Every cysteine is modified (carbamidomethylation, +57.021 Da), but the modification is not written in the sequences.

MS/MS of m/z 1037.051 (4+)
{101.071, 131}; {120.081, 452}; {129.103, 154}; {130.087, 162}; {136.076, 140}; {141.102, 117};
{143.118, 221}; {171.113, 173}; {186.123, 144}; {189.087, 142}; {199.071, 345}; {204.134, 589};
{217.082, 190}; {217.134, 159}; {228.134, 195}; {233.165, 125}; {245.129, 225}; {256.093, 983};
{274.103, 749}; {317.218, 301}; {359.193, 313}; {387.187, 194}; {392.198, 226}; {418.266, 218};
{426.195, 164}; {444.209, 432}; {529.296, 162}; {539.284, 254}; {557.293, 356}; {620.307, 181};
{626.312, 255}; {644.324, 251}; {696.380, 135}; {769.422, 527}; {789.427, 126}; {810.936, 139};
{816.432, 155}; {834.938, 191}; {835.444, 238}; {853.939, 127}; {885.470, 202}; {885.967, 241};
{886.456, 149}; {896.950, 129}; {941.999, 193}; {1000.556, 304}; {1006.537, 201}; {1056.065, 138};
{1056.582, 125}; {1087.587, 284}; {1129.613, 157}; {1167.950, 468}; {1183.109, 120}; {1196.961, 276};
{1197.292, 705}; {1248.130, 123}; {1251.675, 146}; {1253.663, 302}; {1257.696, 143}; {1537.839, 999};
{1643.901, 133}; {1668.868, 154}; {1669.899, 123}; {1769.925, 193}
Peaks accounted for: nothing assigned
Best hit: no confident match
Measured neutral mass: 4144.175 Da

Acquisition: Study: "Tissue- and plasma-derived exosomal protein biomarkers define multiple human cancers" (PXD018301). The study covers Homo sapiens and Mus musculus. Conditions of this sample: strain: 4T1 (breast cancer cell line); material: exosomes from cell culture supernatant; extract: sequential ultracentrifugation, tryptic digest. The enzyme used for digestion was trypsin. The fragmentation method was HCD.